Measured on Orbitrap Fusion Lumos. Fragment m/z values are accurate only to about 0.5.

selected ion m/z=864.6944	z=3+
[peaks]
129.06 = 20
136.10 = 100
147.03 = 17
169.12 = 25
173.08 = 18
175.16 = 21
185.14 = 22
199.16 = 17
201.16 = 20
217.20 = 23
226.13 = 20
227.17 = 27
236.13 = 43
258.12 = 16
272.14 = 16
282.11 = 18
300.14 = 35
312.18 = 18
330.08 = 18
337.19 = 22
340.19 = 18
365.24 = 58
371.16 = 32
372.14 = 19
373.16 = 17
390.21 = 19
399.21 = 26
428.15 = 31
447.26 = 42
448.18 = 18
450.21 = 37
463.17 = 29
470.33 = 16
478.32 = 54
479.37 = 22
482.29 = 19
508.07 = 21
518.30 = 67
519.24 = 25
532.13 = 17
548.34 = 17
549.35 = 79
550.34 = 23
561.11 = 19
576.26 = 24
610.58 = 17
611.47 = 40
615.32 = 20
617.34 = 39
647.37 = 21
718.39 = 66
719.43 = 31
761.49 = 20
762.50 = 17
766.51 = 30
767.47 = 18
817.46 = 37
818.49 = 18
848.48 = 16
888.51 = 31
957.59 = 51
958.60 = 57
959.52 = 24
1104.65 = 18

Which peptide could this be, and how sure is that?
1) S(+79.97)S(+79.97)PEIAPSDVTDESEAVTVAGNEK [fairly high]
2) SS(+79.97)PEIAPS(+79.97)DVTDESEAVTVAGNEK [very low]
Too few site-determining ions to place the modification firmly.

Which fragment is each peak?
y1 147.03, y3 390.21, y4 447.26, y5 518.30, y6 617.34, y7 718.39, y8 817.46, y9 888.51, y11 1104.65, b4 561.11, y2-H2O 258.12, b4-H3PO4 463.17, b5-H3PO4 576.26, y5 isotope 519.24, y7 isotope 719.43, y8 isotope 818.49

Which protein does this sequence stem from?
Epidermal growth factor receptor substrate 15 (Eps15, P42567), residues 561 to 584.

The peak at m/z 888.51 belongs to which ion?
The identity of the m/z 888.51 peak is y9: the last 9 residues (AVTVAGNEK), charge 1+.

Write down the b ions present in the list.
b4.

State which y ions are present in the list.
y1, y3, y4, y5, y6, y7, y8, y9 and y11.